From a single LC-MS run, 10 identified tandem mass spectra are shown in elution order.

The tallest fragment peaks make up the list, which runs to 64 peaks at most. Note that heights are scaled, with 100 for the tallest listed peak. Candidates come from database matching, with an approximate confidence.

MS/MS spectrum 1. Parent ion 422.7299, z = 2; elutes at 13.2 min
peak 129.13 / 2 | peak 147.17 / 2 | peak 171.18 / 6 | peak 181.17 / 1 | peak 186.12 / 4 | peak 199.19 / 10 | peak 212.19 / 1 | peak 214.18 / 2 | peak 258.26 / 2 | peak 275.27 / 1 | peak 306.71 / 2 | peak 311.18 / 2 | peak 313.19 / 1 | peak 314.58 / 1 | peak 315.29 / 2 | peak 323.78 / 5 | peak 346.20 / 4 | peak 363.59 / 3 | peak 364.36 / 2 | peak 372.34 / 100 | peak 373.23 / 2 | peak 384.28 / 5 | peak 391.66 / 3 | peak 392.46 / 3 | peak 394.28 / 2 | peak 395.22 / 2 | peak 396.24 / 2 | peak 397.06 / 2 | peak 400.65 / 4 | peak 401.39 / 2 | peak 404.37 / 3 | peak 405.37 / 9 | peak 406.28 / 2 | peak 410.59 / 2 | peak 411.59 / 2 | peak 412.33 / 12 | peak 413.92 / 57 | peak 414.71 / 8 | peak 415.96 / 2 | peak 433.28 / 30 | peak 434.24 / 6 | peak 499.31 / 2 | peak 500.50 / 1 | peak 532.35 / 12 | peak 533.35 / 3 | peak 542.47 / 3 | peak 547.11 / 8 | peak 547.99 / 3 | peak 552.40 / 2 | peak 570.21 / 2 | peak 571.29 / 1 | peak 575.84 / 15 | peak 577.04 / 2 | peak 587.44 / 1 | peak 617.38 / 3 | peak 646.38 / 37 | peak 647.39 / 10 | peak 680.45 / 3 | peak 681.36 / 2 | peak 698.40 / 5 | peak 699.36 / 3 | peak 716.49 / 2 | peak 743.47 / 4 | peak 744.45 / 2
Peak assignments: y_1+ (147.17); a_2+ (171.18); b_2+ (199.19); y_6++ (323.78); y_3+ (346.20); y_7++ (372.34); a_4+ (384.28); b_4-H2O+ (394.28); b_4-NH3+ (395.22); b_4+ (412.33); parent-H2O++ (413.92); y_4+ (433.28); y_4+ iso1 (434.24); y_5+ (532.35); y_5+ iso1 (533.35); y_6+ (646.38); y_6+ iso1 (647.39); b_7-H2O+ (680.45); b_7+ (698.40); y_7+ (743.47); y_7+ iso1 (744.45)
Likeliest peptide: TPNVSAQK (secure, 99%)
Formula: C35H61N11O13
Share of listed intensity explained: 72%
Cleavages seen: 6 of 7
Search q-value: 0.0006
Observed mass: 843.445 Da

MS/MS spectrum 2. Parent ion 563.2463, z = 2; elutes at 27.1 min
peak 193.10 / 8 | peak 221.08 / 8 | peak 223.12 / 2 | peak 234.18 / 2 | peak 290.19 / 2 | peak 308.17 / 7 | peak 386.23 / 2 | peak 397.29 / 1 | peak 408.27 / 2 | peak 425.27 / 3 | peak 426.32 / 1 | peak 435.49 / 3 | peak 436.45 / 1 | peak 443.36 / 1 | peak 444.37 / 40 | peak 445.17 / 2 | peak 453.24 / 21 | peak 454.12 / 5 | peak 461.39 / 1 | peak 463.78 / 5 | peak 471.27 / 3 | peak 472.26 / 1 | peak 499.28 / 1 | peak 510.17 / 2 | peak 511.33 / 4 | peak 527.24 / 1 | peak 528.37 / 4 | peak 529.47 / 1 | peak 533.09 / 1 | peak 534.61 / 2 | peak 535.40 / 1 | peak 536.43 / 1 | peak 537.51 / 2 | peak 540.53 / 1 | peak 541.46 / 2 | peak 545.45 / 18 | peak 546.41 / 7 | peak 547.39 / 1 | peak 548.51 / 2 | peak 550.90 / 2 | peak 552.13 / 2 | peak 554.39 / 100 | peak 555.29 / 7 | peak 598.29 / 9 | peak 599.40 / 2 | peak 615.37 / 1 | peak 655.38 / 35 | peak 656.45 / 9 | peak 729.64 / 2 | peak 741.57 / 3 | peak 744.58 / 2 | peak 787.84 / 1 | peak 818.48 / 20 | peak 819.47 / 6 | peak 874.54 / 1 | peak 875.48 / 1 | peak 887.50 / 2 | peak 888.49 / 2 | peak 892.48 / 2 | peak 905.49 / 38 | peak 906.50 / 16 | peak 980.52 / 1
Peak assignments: a_2+ (193.10); b_2+ (221.08); y_2+ (234.18); b_3-H2O+ (290.19); b_3+ (308.17); y_8-H2O++ (444.37); b_4-H2O+ (453.24); b_4-H2O+ iso1 (454.12); b_4+ (471.27); b_4+ iso1 (472.26); b_5-H2O+ (510.17); y_4+ (511.33); b_5+ (528.37); b_5+ iso1 (529.47); parent-H2O++ (554.39); y_5+ (598.29); y_5+ iso1 (599.40); y_6+ (655.38); y_6+ iso1 (656.45); y_7+ (818.48); y_7+ iso1 (819.47); y_8+ (905.49); y_8+ iso1 (906.50)
Likeliest peptide: GYSYGSNYSK (secure, 99%)
Formula: C50H68N12O18
Share of listed intensity explained: 78%
Cleavages seen: 6 of 9
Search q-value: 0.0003
Observed mass: 1124.478 Da

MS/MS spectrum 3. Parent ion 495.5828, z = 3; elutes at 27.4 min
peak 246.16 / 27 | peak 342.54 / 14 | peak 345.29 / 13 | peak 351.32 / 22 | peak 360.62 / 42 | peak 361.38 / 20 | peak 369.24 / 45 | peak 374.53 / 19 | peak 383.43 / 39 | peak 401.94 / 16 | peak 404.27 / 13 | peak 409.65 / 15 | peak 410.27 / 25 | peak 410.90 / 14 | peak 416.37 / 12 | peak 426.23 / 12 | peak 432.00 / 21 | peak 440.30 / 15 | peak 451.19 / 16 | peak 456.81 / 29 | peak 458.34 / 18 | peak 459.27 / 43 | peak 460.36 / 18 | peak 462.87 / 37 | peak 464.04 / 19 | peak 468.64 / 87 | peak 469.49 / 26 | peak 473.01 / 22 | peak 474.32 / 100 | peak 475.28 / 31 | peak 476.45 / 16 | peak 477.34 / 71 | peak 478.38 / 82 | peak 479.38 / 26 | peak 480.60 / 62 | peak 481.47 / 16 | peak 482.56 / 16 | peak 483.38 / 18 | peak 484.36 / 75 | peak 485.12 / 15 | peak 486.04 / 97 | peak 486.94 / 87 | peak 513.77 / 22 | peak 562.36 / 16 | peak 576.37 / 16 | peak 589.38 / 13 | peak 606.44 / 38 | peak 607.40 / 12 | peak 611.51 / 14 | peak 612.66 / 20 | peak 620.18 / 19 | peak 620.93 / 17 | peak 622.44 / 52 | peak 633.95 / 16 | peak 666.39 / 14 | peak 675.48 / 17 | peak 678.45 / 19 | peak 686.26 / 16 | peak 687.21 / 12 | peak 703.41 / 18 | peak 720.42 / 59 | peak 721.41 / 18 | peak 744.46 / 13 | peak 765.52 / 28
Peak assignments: y_2+ (246.16); y_3+ (345.29); y_6++ (360.62); b_6++ (383.43); y_7++ (410.27); b_7++ (440.30); y_4+ (459.27); y_4+ iso1 (460.36); b_8++ (513.77); y_5+ (606.44); y_5+ iso1 (607.40); y_10++ (622.44); b_5+ (666.39); y_6+ (720.42); y_6+ iso1 (721.41); b_6+ (765.52)
Likeliest peptide: LKNM[Oxidation]YVNM[Oxidation]NVAR (secure, 99%)
Formula: C62H105N19O19S2
Share of listed intensity explained: 25%
Cleavages seen: 7 of 11
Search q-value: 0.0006
Observed mass: 1483.727 Da

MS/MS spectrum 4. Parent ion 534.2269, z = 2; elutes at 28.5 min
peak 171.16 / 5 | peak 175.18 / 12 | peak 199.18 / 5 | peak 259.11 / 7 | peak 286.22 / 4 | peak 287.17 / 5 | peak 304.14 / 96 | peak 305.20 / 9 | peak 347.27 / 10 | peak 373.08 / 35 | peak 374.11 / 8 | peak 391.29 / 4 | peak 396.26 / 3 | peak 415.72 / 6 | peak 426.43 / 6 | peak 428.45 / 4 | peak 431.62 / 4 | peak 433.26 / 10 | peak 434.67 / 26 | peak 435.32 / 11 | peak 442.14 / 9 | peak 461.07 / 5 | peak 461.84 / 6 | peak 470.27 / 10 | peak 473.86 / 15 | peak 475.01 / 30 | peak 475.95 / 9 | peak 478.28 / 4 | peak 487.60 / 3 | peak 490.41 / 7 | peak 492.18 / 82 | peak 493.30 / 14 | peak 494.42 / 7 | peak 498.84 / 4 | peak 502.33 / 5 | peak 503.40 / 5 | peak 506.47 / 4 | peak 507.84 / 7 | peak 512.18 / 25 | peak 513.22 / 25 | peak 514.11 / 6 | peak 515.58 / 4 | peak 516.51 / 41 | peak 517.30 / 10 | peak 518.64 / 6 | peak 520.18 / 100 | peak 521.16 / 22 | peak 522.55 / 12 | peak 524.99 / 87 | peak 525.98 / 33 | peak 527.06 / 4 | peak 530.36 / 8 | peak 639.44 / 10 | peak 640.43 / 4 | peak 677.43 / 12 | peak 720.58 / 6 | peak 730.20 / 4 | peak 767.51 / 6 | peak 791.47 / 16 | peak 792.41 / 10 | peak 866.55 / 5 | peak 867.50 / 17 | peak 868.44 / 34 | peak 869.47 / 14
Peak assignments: y_1+ (175.18); b_2-H2O+ (259.11); y_2-H2O+ (286.22); y_2-NH3+ (287.17); y_2+ (304.14); b_3-H2O+ (373.08); b_3+ (391.29); y_6++ (396.26); y_3+ (433.26); y_4-NH3+ (513.22); y_4-NH3+ iso1 (514.11); b_4-H2O+ (520.18); b_4-H2O+ iso1 (521.16); parent-H2O++ (524.99); y_4+ (530.36); y_5+ (677.43); y_6+ (791.47); y_6+ iso1 (792.41)
Likeliest peptide: EM[Oxidation]NFPEER (secure, 99%)
Formula: C44H66N12O17S
Share of listed intensity explained: 45%
Cleavages seen: 6 of 7
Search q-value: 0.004
Organism: Clostridioides difficile
Observed mass: 1066.439 Da

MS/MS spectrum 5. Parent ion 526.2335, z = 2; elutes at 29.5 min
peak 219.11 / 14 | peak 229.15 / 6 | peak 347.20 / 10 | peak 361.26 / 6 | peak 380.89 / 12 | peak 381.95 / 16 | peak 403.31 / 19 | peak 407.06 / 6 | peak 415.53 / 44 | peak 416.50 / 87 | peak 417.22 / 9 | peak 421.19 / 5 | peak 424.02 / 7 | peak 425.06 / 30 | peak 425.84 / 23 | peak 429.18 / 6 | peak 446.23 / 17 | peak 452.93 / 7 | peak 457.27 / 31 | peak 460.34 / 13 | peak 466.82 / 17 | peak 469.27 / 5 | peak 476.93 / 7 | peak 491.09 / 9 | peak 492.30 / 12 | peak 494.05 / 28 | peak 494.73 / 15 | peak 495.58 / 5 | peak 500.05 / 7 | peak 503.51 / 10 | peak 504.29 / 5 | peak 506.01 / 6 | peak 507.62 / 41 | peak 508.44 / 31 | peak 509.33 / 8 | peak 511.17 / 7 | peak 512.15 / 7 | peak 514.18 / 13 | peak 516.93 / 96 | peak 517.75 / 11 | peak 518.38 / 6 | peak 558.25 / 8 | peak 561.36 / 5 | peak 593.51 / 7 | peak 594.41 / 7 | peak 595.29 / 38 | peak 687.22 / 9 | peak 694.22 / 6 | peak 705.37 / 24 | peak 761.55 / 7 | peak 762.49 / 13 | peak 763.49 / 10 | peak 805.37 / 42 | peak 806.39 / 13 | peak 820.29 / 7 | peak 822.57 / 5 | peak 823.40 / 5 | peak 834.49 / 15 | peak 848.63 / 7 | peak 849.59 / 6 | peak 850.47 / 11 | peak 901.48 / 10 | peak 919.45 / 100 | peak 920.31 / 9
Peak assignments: b_2+ (229.15); y_3+ (347.20); b_4+ (457.27); parent-H2O++ (516.93); b_5+ (558.25); y_5+ (595.29); b_6+ (705.37); b_7+ (820.29); y_7+ (823.40); b_8-H2O+ (901.48); b_8+ (919.45); b_8+ iso1 (920.31)
Likeliest peptide: VEEVTM[Oxidation]DVN (secure, 99%)
Formula: C42H70N10O19S
Share of listed intensity explained: 32%
Cleavages seen: 6 of 8
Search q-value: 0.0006
Observed mass: 1050.452 Da

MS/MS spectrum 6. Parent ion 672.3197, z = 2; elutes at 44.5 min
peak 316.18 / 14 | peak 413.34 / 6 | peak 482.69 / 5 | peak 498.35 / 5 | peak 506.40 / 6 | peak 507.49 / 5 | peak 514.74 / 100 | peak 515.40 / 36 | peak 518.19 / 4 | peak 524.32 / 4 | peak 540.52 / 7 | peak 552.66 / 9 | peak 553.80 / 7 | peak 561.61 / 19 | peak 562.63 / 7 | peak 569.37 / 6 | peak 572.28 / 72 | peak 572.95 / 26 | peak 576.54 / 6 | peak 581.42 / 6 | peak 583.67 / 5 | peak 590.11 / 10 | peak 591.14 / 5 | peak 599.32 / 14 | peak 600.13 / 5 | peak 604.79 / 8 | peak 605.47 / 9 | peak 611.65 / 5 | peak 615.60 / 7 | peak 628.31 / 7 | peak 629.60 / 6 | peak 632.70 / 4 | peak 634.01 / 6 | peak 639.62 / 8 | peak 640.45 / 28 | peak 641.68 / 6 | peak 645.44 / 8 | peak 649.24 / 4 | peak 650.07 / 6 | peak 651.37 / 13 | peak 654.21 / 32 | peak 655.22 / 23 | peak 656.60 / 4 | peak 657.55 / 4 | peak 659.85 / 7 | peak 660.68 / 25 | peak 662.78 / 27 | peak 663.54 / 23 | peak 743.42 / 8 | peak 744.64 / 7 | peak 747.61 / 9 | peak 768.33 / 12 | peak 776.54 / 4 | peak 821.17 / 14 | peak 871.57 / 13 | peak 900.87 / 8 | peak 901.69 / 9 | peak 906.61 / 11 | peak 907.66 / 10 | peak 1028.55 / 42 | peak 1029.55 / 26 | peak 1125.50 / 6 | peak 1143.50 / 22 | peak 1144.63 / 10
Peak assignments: b_3+ (316.18); b_4+ (413.34); y_8++ (514.74); y_4+ (569.37); y_9++ (572.28); y_5+ (640.45); y_6+ (768.33); y_8+ (1028.55); y_8+ iso1 (1029.55); y_9-H2O+ (1125.50); y_9+ (1143.50); y_9+ iso1 (1144.63)
Likeliest peptide: SLDPYQAM[Oxidation]QFK (secure, 99%)
Formula: C60H90N14O19S
Share of listed intensity explained: 40%
Cleavages seen: 6 of 10
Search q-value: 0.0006
Observed mass: 1342.625 Da

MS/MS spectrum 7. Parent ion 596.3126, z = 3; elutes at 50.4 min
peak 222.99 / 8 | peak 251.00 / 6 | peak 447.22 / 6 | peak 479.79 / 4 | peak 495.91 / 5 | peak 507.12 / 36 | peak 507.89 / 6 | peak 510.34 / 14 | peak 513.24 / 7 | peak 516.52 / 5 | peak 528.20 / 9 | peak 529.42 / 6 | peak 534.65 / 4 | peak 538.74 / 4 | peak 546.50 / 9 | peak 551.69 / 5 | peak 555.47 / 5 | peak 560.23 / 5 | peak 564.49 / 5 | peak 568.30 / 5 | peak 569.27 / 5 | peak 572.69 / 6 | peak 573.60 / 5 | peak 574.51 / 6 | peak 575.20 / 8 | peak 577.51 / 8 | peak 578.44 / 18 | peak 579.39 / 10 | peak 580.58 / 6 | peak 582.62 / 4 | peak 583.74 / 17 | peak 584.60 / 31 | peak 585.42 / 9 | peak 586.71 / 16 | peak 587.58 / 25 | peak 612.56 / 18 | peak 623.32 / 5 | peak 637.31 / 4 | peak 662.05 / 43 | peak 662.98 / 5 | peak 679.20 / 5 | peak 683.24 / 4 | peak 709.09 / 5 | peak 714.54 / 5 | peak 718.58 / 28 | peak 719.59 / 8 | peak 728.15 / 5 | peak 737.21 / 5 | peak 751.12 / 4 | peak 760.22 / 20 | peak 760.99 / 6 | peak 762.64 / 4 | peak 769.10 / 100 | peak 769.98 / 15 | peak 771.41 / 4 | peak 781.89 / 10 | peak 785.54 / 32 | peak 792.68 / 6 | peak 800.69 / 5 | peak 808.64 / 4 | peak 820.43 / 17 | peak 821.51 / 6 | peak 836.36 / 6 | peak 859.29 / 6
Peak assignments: a_2+ (222.99); b_2+ (251.00); b_4-H2O+ (447.22); y_4+ (510.34); y_9++ (555.47); y_10++ (612.56); y_5+ (623.32); y_11++ (662.05); y_12++ (718.58); y_13++ (769.10)
Likeliest peptide: SYTLVNKEDNISYLK (secure, 99%)
Formula: C80H127N19O27
Share of listed intensity explained: 33%
Cleavages seen: 7 of 14
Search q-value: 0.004
Observed mass: 1785.916 Da

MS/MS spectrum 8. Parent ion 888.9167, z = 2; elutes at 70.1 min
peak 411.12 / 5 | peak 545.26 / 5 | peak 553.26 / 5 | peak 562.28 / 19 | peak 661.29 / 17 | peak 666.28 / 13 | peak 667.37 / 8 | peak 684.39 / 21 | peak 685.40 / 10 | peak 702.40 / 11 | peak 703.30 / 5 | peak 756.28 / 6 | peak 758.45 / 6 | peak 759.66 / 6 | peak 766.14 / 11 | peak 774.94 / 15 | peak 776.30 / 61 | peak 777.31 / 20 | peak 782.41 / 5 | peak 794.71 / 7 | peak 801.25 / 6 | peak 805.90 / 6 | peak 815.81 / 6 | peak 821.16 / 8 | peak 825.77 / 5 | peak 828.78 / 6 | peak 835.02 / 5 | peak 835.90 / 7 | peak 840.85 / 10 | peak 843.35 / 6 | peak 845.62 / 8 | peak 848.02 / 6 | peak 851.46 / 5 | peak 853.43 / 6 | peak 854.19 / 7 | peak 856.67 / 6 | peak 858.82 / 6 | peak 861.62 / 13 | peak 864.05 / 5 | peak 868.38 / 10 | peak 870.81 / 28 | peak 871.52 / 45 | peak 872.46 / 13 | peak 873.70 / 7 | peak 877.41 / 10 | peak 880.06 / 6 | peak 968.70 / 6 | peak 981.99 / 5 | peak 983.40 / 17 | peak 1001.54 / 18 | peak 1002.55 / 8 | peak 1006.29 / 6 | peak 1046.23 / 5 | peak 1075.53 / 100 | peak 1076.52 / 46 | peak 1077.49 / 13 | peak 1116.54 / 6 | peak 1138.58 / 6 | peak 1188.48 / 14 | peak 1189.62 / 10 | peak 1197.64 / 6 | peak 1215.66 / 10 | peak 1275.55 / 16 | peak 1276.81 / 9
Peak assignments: y_5-NH3+ (545.26); y_5+ (562.28); y_6+ (661.29); b_7-H2O+ (684.39); b_7-H2O+ iso1 (685.40); b_7+ (702.40); b_7+ iso1 (703.30); y_14++ (774.94); y_7+ (776.30); y_7+ iso1 (777.31); parent-H2O++ (880.06); b_9+ (1001.54); b_9+ iso1 (1002.55); y_9+ (1075.53); y_9+ iso1 (1076.52); b_10+ (1116.54); y_10+ (1188.48); y_10+ iso1 (1189.62); b_11-H2O+ (1197.64); b_11+ (1215.66); y_11+ (1275.55)
Likeliest peptide: DIDGTSIWIDVDENGK (probable, 90%)
Formula: C76H117N19O30
Share of listed intensity explained: 53%
Cleavages seen: 7 of 15
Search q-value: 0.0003
Observed mass: 1775.819 Da

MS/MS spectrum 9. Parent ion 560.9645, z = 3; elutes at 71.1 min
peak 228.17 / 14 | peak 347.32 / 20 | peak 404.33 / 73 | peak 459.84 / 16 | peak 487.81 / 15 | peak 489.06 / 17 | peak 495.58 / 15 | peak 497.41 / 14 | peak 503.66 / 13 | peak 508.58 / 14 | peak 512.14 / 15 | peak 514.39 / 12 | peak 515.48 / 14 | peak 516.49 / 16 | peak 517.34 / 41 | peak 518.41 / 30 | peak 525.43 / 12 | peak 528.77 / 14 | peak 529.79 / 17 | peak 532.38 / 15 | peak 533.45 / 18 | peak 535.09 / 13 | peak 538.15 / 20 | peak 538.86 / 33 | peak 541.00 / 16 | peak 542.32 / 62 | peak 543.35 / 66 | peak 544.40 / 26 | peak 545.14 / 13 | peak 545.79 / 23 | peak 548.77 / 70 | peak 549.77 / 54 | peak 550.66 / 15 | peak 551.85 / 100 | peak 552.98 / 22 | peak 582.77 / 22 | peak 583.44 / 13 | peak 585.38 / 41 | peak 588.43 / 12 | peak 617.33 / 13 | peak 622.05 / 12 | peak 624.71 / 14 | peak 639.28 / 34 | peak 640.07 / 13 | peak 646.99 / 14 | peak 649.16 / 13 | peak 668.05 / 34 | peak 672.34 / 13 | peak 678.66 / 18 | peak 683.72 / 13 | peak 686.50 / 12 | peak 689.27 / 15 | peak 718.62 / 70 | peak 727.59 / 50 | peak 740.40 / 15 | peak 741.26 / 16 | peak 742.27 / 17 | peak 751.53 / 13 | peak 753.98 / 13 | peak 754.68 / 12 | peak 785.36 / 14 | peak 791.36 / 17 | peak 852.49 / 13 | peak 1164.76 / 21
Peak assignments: b_2+ (228.17); y_3+ (347.32); y_4+ (404.33); y_5+ (517.34); y_10++ (548.77); b_5+ (585.38); y_6+ (588.43); b_11++ (639.28); b_12++ (668.05); y_13-H2O++ (718.62); y_13++ (727.59); y_7+ (751.53); b_14++ (753.98); y_8+ (852.49); b_10+ (1164.76)
Likeliest peptide: INPIM[Oxidation]PFTYAIGATR (secure, 99%)
Formula: C77H121N19O21S
Share of listed intensity explained: 34%
Cleavages seen: 9 of 14
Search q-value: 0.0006
Observed mass: 1679.872 Da

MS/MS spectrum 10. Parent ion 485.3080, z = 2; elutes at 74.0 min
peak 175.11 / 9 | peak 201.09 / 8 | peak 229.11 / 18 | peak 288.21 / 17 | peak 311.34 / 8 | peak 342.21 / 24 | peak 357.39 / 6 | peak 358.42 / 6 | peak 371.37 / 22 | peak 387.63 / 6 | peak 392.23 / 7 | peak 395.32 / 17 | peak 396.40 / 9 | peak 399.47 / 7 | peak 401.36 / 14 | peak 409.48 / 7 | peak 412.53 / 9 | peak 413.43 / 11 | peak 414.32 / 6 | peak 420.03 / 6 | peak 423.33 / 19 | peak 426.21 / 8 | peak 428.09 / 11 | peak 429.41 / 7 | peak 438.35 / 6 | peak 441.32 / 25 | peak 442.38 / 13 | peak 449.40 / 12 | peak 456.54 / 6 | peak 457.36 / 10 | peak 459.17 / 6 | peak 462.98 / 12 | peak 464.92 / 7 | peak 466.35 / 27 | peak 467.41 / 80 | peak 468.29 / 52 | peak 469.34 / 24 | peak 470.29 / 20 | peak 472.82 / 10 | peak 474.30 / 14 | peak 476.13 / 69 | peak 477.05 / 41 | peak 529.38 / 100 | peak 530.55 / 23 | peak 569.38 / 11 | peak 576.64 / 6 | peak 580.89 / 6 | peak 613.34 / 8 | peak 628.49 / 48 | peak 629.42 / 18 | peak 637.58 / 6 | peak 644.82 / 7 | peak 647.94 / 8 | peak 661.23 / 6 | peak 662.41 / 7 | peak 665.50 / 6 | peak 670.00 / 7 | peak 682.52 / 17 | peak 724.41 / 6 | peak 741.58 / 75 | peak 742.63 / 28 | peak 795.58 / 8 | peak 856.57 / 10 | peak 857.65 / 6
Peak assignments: y_1+ (175.11); a_2+ (201.09); b_2+ (229.11); y_2+ (288.21); b_3+ (342.21); y_6++ (371.37); y_3+ (401.36); b_4-H2O+ (423.33); b_4+ (441.32); parent-H2O++ (476.13); y_4+ (529.38); y_4+ iso1 (530.55); b_5+ (569.38); y_5+ (628.49); y_5+ iso1 (629.42); b_6-NH3+ (665.50); b_6+ (682.52); y_6+ (741.58); y_6+ iso1 (742.63); b_7+ (795.58); y_7+ (856.57); y_7+ iso1 (857.65)
Likeliest peptide: IDLVQLLR (secure, 99%)
Formula: C44H80N12O12
Share of listed intensity explained: 52%
Cleavages seen: 7 of 7
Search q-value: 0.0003
Observed mass: 968.601 Da

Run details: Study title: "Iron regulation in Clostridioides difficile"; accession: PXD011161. Species of origin: Clostridioides difficile 050-P50-2011. The protein sample was treated with trypsin for digestion. Which instrument and fragmentation? LTQ Orbitrap Elite and CID. Expect fragment mass errors of up to 0.5 m/z.